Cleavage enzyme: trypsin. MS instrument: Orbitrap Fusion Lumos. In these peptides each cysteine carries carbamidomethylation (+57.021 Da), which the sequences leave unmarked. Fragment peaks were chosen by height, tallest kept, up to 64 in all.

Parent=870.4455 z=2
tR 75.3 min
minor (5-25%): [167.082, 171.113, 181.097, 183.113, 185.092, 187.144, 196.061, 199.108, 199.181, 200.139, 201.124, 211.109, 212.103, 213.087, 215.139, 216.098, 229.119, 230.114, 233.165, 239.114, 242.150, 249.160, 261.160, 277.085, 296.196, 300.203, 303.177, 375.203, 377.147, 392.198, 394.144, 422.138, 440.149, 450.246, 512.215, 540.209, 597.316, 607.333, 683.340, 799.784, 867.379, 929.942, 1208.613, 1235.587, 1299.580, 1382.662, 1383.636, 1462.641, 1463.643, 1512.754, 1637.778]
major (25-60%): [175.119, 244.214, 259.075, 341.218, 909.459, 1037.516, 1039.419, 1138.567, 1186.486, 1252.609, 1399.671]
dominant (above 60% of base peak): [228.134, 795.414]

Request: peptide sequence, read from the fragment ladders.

At charge 2+, a precursor m/z of 870.4455 gives a neutral mass of 1738.876 Da.

Stepping through the y ions from the C-terminus, beginning from water plus a proton (19.018):
y1 175.119: +156.101 = R
y2 303.177: +128.058 = Q
y3 450.246: +147.069 = F
y4 597.316: +147.070 = F
y6 795.414: +198.098 = a gap consistent with P + T
y7 909.459: +114.045 = N
y8 1037.516: +128.057 = Q
y9 1138.567: +101.051 = T
y10 1252.609: +114.042 = N
y11 1399.671: +147.062 = F
y12 1512.754: +113.083 = L/I
Beyond the last y ion, up to the whole peptide (MH+): 227.13 = a gap consistent with A + R, or L/I + N, or Q + V

The b series is read from the N-terminus and starts from a proton (1.007):
b2 228.134: +227.127 = a gap consistent with A + R, or L/I + N, or Q + V
b3 341.218: +113.084 = L/I

That gives (227.127 Da)LFNTQN(198.098 Da)FFQR; these steps do not settle the rest. I and L are not distinguished.

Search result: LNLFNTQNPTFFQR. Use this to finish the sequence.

- LN: calculated 227.127, observed 227.127
- PT: calculated 198.100, observed 198.098
Peptide mass: 1738.879 Da (calculated).

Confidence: 99%
Matched peaks: 175.12 -> y1 +R; 303.18 -> y2 +Q; 450.25 -> y3 +F; 597.32 -> y4 +F; 795.41 -> y6 +PT; 909.46 -> y7 +N; 1037.52 -> y8 +Q; 1138.57 -> y9 +T; 1252.61 -> y10 +N; 1399.67 -> y11 +F; 1512.75 -> y12 +L; 228.13 -> b2 +LN; 341.22 -> b3 +L; 1235.59 -> y10-NH3; 211.11 -> b2-NH3; 200.14 -> a2; 171.11 -> PT-CO internal; 181.10 -> PT-H2O internal; 199.11 -> PT internal; 212.10 -> NP internal; 216.10 -> NT internal; 230.11 -> TQ internal; 233.17 -> LF-CO internal; 261.16 -> LF internal; 375.20 -> NLF internal